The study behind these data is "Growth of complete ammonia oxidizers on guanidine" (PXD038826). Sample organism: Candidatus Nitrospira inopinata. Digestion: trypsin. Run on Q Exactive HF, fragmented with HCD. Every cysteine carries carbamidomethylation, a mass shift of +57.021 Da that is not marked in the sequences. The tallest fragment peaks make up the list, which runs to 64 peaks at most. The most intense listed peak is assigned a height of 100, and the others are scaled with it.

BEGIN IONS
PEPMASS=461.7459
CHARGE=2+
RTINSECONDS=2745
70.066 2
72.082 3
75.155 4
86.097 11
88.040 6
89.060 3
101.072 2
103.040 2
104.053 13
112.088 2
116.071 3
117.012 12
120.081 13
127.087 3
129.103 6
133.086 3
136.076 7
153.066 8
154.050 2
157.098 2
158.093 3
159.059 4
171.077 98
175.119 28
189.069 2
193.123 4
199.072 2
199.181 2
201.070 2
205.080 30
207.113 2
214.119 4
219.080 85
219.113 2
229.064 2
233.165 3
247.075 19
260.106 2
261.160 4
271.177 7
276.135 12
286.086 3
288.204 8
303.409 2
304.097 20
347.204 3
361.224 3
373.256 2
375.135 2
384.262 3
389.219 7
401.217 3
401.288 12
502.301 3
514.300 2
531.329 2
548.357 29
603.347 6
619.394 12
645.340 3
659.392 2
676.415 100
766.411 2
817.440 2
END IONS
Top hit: DMGAFLIR
Estimated probability: 99%
Lower-ranked matches: -
PTMs: none
Formula: C41H67N11O11S
Explained intensity: 63%
Bond coverage: 6 of 7
From protein: Putative Pyruvate dehydrogenase E1 component, subunit alpha (NITINOP_0949, A0A0S4KU64)
Protein positions: 74-81
Residues the ladder does not order: D1-M2
Interpreted peaks:
ion	m/z
immonium L/I	86.097
a1	88.040
immonium M	104.053
immonium R-NH3	112.088
immonium F	120.081
y1-NH3	158.093
y1	175.119
MG internal	189.069
a2	219.080
AF internal	219.113
b2-H2O	229.064
FL-CO internal	233.165
b2	247.075
MGA internal	260.106
FL internal	261.160
y2-NH3	271.177
GAF internal	276.135
b3-H2O	286.086
y2	288.204
b3	304.097
b4	375.135
y3-NH3	384.262
GAFL internal	389.219
y3	401.288
y4-NH3	531.329
y4	548.357
y5	619.394
y6-NH3	659.392
y6	676.415